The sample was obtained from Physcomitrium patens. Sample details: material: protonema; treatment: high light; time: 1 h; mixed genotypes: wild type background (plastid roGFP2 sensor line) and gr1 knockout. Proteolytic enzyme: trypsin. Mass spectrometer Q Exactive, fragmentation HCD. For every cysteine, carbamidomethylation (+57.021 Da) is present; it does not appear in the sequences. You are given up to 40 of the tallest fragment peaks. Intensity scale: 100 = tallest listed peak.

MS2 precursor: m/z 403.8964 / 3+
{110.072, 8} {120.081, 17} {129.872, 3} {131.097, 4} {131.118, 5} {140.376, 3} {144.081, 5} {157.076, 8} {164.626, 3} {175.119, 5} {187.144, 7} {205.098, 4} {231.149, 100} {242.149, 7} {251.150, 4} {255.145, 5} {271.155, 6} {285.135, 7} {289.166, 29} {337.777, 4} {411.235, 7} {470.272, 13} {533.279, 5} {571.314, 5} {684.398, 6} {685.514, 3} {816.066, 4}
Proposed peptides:
- LQFHLTPTPR (very high, 99%)
Modified residues: none; Elemental formula: C56H88N16O14; Precursor mass error: +0.6 ppm; Bonds covered: 6 of 9; Protein match: Flavodoxin-like domain-containing protein (LOC112291487, A9RYP3); Organism: Physcomitrium patens; Residues whose order the peaks leave open: L1-Q2, P7-P9
Peak assignments: 110.07 = immonium H, 120.08 = immonium F, 175.12 = y1, 242.15 = b2, 255.15 = y2-NH3, 411.24 = y7^2+, 470.27 = y4, 571.31 = y5, 684.40 = y6